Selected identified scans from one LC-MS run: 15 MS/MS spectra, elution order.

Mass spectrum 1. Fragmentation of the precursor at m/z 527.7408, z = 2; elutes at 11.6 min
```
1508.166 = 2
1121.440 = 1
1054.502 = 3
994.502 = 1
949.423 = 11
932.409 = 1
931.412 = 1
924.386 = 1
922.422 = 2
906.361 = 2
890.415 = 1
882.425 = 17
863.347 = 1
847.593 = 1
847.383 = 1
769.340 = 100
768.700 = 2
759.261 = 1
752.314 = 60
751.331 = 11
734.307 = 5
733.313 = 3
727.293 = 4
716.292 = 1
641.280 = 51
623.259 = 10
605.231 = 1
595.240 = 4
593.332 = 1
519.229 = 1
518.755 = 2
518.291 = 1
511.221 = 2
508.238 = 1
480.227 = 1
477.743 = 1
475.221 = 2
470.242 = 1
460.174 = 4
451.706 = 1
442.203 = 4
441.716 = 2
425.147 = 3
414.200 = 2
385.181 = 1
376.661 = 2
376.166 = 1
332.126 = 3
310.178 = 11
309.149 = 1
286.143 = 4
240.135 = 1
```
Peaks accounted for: {"b3": 286.143, "y2": 310.178, "y6-H2O^2+": 376.166, "y6-NH3^2+": 376.661, "b4": 414.200, "y7^2+": 441.716, "y4-H2O": 508.238, "b5-H2O": 511.221, "p-NH3^2+": 519.229, "y5": 641.280, "b7-H2O": 727.293, "y6-H2O": 751.331, "y6-NH3": 752.314, "y6": 769.340, "y7": 882.425, "y8-NH3": 922.422}
Hits:
  DGLQDTDYK, 99%

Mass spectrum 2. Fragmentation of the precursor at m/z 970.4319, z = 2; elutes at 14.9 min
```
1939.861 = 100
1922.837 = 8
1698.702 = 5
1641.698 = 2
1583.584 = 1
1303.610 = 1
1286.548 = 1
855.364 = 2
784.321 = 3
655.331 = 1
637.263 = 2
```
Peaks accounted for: {"y5": 637.263, "b7": 655.331, "y6": 784.321, "y7": 855.364, "b14": 1303.610, "y16": 1641.698, "y17": 1698.702, "p": 1939.861}
Hits:
  IQGGGNQSSGQAAFGNMC[Carbamidomethyl]R, 90%

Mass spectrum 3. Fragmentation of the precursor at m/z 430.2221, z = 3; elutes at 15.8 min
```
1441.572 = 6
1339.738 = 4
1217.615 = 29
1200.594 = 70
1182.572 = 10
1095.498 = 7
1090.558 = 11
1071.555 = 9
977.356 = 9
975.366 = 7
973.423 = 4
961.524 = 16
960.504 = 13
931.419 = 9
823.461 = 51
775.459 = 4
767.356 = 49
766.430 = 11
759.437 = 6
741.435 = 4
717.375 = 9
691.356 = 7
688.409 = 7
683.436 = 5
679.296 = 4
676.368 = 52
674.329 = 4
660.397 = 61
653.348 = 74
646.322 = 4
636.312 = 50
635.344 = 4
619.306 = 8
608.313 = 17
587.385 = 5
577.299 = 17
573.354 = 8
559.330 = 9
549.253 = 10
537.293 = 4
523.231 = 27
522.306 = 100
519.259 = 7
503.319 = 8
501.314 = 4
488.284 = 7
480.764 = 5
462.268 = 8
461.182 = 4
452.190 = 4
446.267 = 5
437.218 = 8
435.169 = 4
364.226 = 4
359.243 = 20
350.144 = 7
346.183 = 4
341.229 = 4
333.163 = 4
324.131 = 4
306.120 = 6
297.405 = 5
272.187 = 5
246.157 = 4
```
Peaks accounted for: {"y2": 246.157, "internal EHG-H2O": 306.120, "internal EHG": 324.131, "y3-H2O": 341.229, "y3": 359.243, "internal EHGL": 437.218, "internal QEHG": 452.190, "y8^2+": 480.764, "y4": 522.306, "b5": 523.231, "b10-NH3^2+": 549.253, "b6": 636.312, "y5": 653.348, "y6": 766.430, "b7": 767.356, "y7": 823.461, "y8": 960.504, "y9-H2O": 1071.555, "y10-NH3": 1200.594, "y10": 1217.615}
Hits:
  AQEHGLMYIAR, 99%

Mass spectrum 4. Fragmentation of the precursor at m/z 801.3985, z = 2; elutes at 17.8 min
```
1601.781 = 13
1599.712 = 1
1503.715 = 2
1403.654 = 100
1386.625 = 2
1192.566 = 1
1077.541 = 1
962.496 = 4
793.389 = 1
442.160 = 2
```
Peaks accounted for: {"internal PNDD": 442.160, "y8": 962.496, "y9": 1077.541, "y10": 1192.566, "y12-NH3": 1386.625, "y12": 1403.654, "p": 1601.781}
Hits:
  VVPNDDPNAEQIYK, 90%

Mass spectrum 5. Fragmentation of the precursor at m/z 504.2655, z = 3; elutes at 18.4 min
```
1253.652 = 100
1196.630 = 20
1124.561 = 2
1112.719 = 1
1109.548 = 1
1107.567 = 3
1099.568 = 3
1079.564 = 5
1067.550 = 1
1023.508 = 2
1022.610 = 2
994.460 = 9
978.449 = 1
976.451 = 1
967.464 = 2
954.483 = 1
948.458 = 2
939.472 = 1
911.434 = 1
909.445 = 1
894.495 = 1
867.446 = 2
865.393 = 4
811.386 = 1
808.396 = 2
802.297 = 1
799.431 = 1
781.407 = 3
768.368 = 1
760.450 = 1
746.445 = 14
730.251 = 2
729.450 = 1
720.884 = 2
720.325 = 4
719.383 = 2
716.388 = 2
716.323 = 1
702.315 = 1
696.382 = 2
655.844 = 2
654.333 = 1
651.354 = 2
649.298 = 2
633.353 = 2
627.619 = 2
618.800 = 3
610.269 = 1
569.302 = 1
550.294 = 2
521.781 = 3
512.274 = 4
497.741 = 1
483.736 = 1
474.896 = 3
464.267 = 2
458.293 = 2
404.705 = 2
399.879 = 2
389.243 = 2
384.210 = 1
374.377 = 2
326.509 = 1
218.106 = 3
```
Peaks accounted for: {"y3": 389.243, "y8^2+": 464.267, "y9^2+": 521.781, "y10^2+": 550.294, "y10": 1099.568, "y11": 1196.630, "y12": 1253.652}
Hits:
  AWGPGDGRPVEELK, 90%

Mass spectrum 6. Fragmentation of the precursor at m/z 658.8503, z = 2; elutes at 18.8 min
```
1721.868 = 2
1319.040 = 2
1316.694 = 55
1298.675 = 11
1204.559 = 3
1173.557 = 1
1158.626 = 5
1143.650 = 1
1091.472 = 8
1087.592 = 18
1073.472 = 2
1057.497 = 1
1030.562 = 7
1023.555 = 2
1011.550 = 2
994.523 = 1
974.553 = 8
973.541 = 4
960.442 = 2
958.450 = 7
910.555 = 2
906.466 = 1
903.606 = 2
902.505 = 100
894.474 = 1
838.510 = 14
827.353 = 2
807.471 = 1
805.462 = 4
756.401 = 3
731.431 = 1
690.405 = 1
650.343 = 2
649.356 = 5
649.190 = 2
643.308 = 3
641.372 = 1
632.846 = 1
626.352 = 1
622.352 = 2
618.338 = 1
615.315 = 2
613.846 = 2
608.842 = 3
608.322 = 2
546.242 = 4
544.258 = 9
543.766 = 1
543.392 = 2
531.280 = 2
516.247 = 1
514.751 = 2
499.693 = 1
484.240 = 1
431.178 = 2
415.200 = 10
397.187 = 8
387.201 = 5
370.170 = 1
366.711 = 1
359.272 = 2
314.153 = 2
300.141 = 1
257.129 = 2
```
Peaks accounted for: {"y3": 359.272, "a6": 387.201, "b6-H2O": 397.187, "b6": 415.200, "y5": 543.392, "y13^2+": 608.322, "p-NH3^2+": 650.343, "y7": 805.462, "b10-H2O": 827.353, "y8-CH4SO": 838.510, "y8": 902.505, "b11": 958.450, "y9": 973.541, "y10": 1030.562, "b12": 1057.497, "y11": 1087.592, "y12": 1158.626, "p": 1316.694}
Hits:
  TGAGGAPDM[Oxidation]AIVIK, 99%

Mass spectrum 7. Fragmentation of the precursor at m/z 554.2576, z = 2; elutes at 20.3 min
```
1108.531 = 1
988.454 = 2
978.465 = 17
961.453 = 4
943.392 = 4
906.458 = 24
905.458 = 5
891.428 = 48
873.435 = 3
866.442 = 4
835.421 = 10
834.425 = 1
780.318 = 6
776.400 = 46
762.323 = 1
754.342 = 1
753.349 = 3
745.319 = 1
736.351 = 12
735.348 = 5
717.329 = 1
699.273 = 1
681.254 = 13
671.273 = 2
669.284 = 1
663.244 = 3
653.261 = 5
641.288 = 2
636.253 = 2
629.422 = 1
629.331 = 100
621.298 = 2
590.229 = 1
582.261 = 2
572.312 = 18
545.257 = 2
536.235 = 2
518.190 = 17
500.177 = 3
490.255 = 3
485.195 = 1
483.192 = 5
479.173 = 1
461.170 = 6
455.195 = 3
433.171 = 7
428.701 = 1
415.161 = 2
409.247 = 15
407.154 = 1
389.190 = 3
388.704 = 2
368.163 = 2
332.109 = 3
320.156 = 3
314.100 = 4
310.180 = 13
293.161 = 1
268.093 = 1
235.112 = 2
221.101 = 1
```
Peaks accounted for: {"y2": 310.180, "b3-H2O": 314.100, "b3": 332.109, "internal FGY": 368.163, "y6^2+": 388.704, "y3": 409.247, "b4-H2O": 461.170, "b4": 479.173, "internal DFGY": 483.192, "b5-H2O": 518.190, "p-H2O^2+": 545.257, "y4": 572.312, "y5": 629.331, "a6": 671.273, "b6-H2O": 681.254, "b6": 699.273, "y6": 776.400, "b7-H2O": 780.318, "y7": 891.428, "b8-H2O": 943.392, "y8": 978.465}
Hits:
  ESDFGYVYK, 99%

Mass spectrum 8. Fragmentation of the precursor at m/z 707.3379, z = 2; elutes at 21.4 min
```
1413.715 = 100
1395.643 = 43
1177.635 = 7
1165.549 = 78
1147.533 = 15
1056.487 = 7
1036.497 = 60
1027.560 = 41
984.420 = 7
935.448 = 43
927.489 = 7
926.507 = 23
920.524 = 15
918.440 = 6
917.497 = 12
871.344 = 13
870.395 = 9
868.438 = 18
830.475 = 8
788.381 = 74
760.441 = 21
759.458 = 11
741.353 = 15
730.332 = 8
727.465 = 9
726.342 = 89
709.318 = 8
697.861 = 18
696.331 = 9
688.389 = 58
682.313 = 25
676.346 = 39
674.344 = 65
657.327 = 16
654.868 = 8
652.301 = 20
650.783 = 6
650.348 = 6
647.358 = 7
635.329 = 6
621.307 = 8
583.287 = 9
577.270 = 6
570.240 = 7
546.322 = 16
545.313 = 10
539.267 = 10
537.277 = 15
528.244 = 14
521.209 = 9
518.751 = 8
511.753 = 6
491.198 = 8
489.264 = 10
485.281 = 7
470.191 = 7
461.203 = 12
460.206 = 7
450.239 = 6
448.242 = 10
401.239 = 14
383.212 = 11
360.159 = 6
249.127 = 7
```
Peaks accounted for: {"b2": 249.127, "b3-H2O": 360.159, "b4-H2O": 461.203, "y9^2+": 518.751, "y6": 674.344, "y7": 788.381, "y8": 935.448, "y9": 1036.497, "y10-H2O": 1147.533, "y10": 1165.549}
Hits:
  TFETFNPATEEK, 90%

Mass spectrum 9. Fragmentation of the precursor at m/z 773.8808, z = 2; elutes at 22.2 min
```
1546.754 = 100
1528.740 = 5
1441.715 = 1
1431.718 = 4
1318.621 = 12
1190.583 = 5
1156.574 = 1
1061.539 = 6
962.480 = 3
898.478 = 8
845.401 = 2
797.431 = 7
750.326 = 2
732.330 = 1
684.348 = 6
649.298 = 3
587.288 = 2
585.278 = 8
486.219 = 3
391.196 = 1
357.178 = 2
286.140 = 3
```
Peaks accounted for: {"b3": 286.140, "b4": 357.178, "y3": 391.196, "b5": 486.219, "y5": 585.278, "y10-NH3^2+": 587.288, "y6": 684.348, "b7-H2O": 732.330, "b7": 750.326, "y7": 797.431, "b8-H2O": 845.401, "y8": 898.478, "b9": 962.480, "y9": 1061.539, "b11": 1156.574, "y10": 1190.583, "y12": 1318.621, "y13": 1431.718, "p": 1546.754}
Hits:
  DLGAEYTLVGHSER, 99%

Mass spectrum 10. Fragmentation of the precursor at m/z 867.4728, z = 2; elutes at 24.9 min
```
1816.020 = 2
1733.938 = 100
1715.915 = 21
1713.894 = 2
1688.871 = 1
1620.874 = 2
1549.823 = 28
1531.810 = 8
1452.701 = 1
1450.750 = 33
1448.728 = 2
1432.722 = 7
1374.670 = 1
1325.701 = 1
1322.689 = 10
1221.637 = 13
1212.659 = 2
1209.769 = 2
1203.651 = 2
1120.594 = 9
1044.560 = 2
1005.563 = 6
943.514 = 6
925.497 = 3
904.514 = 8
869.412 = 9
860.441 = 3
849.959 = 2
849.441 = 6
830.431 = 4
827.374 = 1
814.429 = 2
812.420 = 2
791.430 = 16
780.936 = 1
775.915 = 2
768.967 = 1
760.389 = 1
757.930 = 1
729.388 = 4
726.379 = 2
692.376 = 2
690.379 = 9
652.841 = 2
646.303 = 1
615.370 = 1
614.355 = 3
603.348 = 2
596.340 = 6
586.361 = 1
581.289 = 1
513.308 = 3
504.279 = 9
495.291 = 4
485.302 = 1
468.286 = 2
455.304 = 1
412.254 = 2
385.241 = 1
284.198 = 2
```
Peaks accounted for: {"b3": 284.198, "b4": 412.254, "b5-H2O": 495.291, "y6": 504.279, "b5": 513.308, "a6": 586.361, "b6-H2O": 596.340, "y7": 603.348, "b6": 614.355, "y14-H2O^2+": 652.841, "y8": 690.379, "b7": 729.388, "y9": 791.430, "b8-H2O": 812.420, "b8": 830.431, "y10": 904.514, "b9-H2O": 925.497, "b9": 943.514, "y11": 1005.563, "b10": 1044.560, "y12": 1120.594, "b12-H2O": 1212.659, "y13": 1221.637, "y14": 1322.689, "y15-H2O": 1432.722, "y15": 1450.750, "y16-H2O": 1531.810, "y16": 1549.823, "p": 1733.938}
Hits:
  AIVQTTDTLTSVGGGSVK, 99%

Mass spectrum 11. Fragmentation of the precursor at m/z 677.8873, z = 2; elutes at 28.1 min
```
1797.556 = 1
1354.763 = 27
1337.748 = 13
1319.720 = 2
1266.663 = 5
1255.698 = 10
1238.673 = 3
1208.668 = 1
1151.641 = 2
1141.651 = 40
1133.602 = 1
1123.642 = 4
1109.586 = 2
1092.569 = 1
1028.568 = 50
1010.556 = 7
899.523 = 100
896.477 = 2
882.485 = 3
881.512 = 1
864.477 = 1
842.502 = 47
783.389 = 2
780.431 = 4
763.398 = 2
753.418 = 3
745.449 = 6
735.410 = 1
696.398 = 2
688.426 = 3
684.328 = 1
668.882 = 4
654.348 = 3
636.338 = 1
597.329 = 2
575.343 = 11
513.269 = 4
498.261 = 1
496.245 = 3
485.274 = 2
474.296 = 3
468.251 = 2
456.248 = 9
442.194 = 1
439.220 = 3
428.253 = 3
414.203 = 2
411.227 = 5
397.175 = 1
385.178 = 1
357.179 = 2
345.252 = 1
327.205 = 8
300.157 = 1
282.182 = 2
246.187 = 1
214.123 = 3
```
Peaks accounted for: {"b2": 214.123, "internal LEG": 300.157, "b3": 327.205, "y3": 345.252, "internal NLE": 357.179, "internal NLEG": 414.203, "a4": 428.253, "b4-NH3": 439.220, "b4": 456.248, "y4": 474.296, "a5": 485.274, "b5-NH3": 496.245, "internal PGITE": 498.261, "b5": 513.269, "y5": 575.343, "internal PGITEV": 597.329, "p-H2O^2+": 668.882, "y6": 688.426, "y7": 745.449, "b8-NH3": 763.398, "b8": 780.431, "y8": 842.502, "y9-H2O": 881.512, "y9": 899.523, "y10-H2O": 1010.556, "y10": 1028.568, "b11-NH3": 1092.569, "b11": 1109.586, "y11-H2O": 1123.642, "y11": 1141.651, "b12": 1208.668, "y12-NH3": 1238.673, "y12": 1255.698, "p": 1354.763}
Hits:
  VNLEGPGITEVVK, 99%

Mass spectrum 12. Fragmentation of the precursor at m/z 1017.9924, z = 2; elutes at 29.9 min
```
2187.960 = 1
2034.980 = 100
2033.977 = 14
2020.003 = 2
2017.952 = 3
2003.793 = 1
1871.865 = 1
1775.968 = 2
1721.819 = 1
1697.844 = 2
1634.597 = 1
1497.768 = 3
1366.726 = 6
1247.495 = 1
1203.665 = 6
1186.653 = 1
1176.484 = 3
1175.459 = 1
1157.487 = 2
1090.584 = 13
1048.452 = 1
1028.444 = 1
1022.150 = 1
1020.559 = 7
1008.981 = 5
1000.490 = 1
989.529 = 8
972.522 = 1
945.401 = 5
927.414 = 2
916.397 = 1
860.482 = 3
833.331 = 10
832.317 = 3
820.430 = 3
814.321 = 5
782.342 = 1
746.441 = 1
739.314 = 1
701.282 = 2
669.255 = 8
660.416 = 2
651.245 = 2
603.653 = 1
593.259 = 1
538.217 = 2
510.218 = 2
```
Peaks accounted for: {"a5": 510.218, "b5": 538.217, "b6-H2O": 651.245, "b6": 669.255, "y7": 746.441, "b7-H2O": 814.321, "b7": 832.317, "y8": 860.482, "b8": 945.401, "y9": 989.529, "p-H2O^2+": 1008.981, "b9-H2O": 1028.444, "y10": 1090.584, "b10-H2O": 1157.487, "y11": 1203.665, "y12": 1366.726, "y13": 1497.768, "y15": 1697.844, "b17-NH3": 1871.865, "p": 2034.980}
Hits:
  YSSEAMYLTENSGQTLIK, 90%

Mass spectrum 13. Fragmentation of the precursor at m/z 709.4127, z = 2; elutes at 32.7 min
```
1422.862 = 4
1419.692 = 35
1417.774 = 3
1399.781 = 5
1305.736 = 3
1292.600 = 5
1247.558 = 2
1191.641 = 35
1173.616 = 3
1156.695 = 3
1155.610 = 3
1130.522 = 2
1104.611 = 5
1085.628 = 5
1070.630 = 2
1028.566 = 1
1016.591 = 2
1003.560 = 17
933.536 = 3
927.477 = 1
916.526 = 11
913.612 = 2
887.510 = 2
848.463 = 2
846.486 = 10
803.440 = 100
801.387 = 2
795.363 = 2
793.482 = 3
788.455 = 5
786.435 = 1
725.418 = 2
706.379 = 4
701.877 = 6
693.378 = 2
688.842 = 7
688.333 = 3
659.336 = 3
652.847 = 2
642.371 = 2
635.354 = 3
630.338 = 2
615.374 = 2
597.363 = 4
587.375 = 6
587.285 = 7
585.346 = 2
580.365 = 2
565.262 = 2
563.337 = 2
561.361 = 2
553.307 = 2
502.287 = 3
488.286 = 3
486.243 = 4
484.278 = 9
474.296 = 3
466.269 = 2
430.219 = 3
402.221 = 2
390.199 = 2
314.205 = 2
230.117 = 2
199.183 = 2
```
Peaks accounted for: {"a2": 199.183, "b3": 314.205, "y7^2+": 402.221, "a5": 474.296, "b5-H2O": 484.278, "y4": 488.286, "b5": 502.287, "a6": 587.375, "b6-H2O": 597.363, "b6": 615.374, "y5": 635.354, "y6": 706.379, "y7": 803.440, "y8": 916.526, "y9": 1003.560, "y10": 1104.611, "y11-H2O": 1173.616, "y11": 1191.641}
Hits:
  ILSTSLPAFNLNK, 99%

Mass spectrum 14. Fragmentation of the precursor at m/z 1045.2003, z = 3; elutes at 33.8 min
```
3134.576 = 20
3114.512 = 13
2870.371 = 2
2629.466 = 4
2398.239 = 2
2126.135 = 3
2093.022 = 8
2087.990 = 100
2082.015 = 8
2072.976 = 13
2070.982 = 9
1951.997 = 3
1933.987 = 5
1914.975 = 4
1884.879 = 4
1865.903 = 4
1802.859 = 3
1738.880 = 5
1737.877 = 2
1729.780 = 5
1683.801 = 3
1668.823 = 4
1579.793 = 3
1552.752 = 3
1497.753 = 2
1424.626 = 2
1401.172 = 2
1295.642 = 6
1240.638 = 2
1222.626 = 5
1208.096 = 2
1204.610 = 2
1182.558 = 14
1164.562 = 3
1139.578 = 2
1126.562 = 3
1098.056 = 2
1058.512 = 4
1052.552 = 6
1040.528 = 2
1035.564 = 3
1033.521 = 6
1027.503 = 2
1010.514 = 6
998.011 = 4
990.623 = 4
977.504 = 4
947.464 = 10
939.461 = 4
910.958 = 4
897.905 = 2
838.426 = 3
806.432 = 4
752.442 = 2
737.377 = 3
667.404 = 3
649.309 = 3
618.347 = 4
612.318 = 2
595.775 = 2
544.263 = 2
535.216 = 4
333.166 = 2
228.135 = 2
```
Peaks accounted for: {"b11-NH3^2+": 612.318, "y6": 618.347, "b6": 737.377, "y8": 806.432, "b7": 838.426, "b17-H2O^2+": 910.958, "b8": 939.461, "y19^2+": 947.464, "y10": 1010.514, "b9": 1052.552, "y22^2+": 1098.056, "b10": 1139.578, "b22^2+": 1164.562, "y12": 1182.558, "b23^2+": 1208.096, "b11-H2O": 1222.626, "b11": 1240.638, "y13": 1295.642, "b27^2+": 1401.172, "y15": 1497.753, "b14": 1579.793, "b16": 1737.877, "b18-H2O": 1933.987, "b18": 1951.997, "y21": 2082.015, "b28-H2O": 2870.371}
Hits:
  NWVHSITTISTPNQGTTLGDGFSTIGDSVK, 90%

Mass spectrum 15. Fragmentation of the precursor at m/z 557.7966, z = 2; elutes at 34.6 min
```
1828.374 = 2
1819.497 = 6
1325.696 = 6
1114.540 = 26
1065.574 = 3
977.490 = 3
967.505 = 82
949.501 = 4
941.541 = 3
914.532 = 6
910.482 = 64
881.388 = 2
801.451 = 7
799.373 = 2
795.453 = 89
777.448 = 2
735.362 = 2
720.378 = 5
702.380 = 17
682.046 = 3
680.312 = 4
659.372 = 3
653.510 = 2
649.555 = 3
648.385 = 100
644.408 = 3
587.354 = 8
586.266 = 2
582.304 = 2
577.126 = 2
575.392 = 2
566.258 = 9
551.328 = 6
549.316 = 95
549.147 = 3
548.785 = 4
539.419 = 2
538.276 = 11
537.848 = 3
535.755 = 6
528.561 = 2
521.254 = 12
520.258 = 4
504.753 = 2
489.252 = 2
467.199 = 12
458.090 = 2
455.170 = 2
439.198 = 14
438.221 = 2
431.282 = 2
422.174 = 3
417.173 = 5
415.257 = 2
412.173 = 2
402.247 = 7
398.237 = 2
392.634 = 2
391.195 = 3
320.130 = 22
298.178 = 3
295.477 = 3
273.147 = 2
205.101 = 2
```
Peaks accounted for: {"b2": 205.101, "b3": 320.130, "y6^2+": 398.237, "y3": 402.247, "a4": 439.198, "b4": 467.199, "p-H2O^2+": 548.785, "y4": 549.316, "b5": 566.258, "y5": 648.385, "y6": 795.453, "y7": 910.482, "y8-H2O": 949.501, "y8": 967.505}
Hits:
  FGDFVFNIR, 90%

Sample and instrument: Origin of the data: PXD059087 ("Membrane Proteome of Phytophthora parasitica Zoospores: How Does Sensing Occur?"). This one is from Phytophthora nicotianae. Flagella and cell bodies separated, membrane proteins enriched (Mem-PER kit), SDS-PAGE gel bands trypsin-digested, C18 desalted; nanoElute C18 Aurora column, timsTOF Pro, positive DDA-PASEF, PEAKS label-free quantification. Recorded for this sample: material: zoospore flagella membrane fraction; time: zoospore stage; medium: V8 liquid medium, then 2% water agar for 7 days, zoospores released in water; extract: membrane-enriched (Mem-PER), SDS-PAGE gel band in-gel tryptic digest. Digestion enzyme: trypsin. Spectra were acquired on timsTOF Pro.